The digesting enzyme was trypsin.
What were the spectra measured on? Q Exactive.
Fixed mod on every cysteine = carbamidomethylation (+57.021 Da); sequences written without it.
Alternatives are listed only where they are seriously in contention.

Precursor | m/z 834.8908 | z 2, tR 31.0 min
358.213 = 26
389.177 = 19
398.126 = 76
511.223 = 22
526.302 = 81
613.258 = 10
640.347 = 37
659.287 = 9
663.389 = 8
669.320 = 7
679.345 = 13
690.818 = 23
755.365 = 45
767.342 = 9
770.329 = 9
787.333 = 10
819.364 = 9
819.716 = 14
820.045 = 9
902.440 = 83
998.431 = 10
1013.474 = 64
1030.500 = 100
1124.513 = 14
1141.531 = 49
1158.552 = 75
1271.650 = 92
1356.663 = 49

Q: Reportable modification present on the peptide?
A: Yes, the peptide has oxidation on M3.

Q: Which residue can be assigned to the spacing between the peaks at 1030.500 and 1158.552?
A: Observed difference: 128.052. Matching residue: glutamine (Q). Residue mass: 128.059.

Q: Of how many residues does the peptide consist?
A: 14 residues.

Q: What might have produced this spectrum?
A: SYM[Oxidation]LQQFDNPANPK
Reliability: 99%

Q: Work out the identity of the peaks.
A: {"y3": 358.213, "b4": 511.223, "y5": 526.302, "y6": 640.347, "y7": 755.365, "b6": 767.342, "y8": 902.440, "y9-NH3": 1013.474, "y9": 1030.500, "y10-NH3": 1141.531, "y10": 1158.552, "y11": 1271.650}

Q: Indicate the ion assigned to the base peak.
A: The signal at m/z 1030.500 corresponds to y9, namely the last 9 residues (QFDNPANPK), charge 1+.

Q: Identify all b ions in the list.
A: b4 and b6.